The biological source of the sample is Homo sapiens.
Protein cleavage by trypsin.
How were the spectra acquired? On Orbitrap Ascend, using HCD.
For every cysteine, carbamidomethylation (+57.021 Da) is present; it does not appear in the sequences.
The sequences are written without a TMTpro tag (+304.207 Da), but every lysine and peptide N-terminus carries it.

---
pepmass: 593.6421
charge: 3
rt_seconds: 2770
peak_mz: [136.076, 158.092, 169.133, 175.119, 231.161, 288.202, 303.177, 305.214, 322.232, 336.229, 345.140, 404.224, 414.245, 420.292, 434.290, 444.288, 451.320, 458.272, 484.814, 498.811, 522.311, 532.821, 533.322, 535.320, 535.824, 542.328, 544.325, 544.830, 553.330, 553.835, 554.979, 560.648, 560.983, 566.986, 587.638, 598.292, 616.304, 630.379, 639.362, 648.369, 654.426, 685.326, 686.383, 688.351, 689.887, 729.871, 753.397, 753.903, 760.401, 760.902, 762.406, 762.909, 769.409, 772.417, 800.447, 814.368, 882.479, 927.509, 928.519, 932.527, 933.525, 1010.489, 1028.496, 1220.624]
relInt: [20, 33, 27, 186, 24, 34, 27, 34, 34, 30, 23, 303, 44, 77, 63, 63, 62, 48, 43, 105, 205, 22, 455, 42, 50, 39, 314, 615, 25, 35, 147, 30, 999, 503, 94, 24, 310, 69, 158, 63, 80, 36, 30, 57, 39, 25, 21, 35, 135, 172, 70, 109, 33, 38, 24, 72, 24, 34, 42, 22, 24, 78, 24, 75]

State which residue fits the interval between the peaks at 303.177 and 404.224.
That is a gap of 101.047, so it matches threonine (T) (residue mass 101.048).

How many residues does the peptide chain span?
12 residues long.

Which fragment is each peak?
y1-NH3 (158.092), y1 (175.119), b1^2+ (231.161), y2 (303.177), tag ion (305.214), b3^2+ (336.229), internal DTQ (345.140), y3 (404.224), b5^2+ (434.290), b6^2+ (498.811), b7-H3PO4^2+ (533.322), precursor-H3PO4^3+ (560.983), precursor-H2O^3+ (587.638), y5-H2O (598.292), y5 (616.304), b9-H3PO4^2+ (639.362), b3-NH3 (654.426), y6-H3PO4 (685.326), b9^2+ (688.351), b10-H3PO4^2+ (689.887), b10-H2O^2+ (729.871), y7-H3PO4 (814.368), y9-H3PO4 (1010.489), y11-H3PO4 (1220.624)

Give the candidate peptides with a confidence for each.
{"RPLPVES(ph)PDTQR": "99%"}

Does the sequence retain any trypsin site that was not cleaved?
It has none.

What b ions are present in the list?
b1, b3, b5, b6 and b9.

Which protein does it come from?
Krueppel-like factor 3 (KLF3, P57682), residues 244 to 255.

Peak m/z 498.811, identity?
m/z 498.811 = b6^2+; the first 6 residues (RPLPVE), charge 2+.